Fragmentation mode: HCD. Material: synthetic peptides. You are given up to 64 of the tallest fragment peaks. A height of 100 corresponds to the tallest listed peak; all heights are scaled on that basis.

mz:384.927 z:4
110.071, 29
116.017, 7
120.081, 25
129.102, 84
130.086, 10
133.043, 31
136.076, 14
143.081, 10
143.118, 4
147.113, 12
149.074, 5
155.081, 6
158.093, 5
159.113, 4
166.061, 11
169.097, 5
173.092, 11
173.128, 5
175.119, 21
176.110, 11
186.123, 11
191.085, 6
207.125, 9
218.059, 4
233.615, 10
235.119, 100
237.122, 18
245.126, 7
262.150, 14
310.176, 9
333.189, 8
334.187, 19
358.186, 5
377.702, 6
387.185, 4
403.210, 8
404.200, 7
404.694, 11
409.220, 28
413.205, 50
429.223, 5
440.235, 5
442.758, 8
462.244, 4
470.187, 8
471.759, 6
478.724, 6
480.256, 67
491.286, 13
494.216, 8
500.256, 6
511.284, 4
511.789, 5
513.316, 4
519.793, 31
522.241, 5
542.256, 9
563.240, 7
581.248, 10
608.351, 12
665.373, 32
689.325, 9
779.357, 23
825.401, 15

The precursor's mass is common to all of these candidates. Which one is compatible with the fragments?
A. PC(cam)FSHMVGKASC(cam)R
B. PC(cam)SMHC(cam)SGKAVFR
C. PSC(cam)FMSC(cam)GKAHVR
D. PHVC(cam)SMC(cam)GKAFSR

PHVC(cam)SMC(cam)GKAFSR, listed as D. Matched b and y ions per candidate: 1 for A, 1 for B, 1 for C and 15 for D.

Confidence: almost certain, 99%
Annotation: [(175.119, "y1"), (262.150, "y2"), (409.220, "y3"), (480.256, "y4"), (608.351, "y5"), (665.373, "y6"), (333.189, "y6^2"), (825.401, "y7"), (413.205, "y7^2"), (478.724, "y8^2"), (522.241, "y9^2"), (235.119, "b2"), (334.187, "b3"), (494.216, "b4"), (581.248, "b5"), (158.093, "y1-NH3"), (245.126, "y2-NH3"), (462.244, "y4-H2O"), (404.200, "y7-H2O^2"), (404.694, "y7-NH3^2"), (563.240, "b5-H2O"), (207.125, "a2"), (186.123, "internal GK"), (218.059, "internal C(cam)G"), (110.071, "Imm-H"), (120.081, "Imm-F"), (133.043, "Imm-C(cam)")]